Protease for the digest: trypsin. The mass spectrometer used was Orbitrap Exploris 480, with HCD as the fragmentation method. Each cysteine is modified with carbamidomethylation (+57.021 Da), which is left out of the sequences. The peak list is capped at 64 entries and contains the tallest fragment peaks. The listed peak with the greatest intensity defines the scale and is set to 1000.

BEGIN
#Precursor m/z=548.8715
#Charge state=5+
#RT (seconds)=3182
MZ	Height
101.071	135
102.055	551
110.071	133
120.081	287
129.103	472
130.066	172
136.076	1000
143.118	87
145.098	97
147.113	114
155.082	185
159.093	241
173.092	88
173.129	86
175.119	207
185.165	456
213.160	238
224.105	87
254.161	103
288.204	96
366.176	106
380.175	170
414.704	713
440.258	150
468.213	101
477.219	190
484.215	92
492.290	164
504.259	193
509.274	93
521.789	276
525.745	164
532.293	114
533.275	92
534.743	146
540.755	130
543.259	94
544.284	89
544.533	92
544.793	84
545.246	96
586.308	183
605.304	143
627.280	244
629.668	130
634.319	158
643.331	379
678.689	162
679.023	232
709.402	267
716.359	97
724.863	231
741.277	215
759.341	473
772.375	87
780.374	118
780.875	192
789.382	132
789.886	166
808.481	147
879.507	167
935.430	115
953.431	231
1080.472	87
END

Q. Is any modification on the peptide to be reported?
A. Nope.

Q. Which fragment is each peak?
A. immonium Y 136.076; immonium E 102.055; a(2) 185.165; y(10)^2 643.331; y(8)^2 521.789; y(5) 709.402; b(2) 213.160; y(11)^2 724.863; b(9) 953.431; y(1) 175.119; y(12)-17^2 780.875; b(9)^2 477.219; y(9)^2 586.308; y(7) 879.507; y(12)^2 M+1 789.886; b(10)^2 525.745; y(10)-18^2 634.319; y(7)^2 440.258; y(6) 808.481; b(6)-18 605.304; immonium Q 101.071; immonium H 110.071; y(12)^2 789.382; y(12)-18^2 780.374; b(9)-18 935.430; b(9)-18^2 468.213; y(11)-17^2 716.359

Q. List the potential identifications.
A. LVASDHQDSPLEYNEYAVYDKKR (prob. 99%)

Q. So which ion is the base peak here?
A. m/z 136.076 represents immonium Y, namely the immonium ion of tyrosine.

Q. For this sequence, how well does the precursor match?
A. Calculated m/z: 548.8701; error: +2.6 ppm.

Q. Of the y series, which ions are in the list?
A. y1, y5, y6, y7, y8, y9, y10, y11 and y12.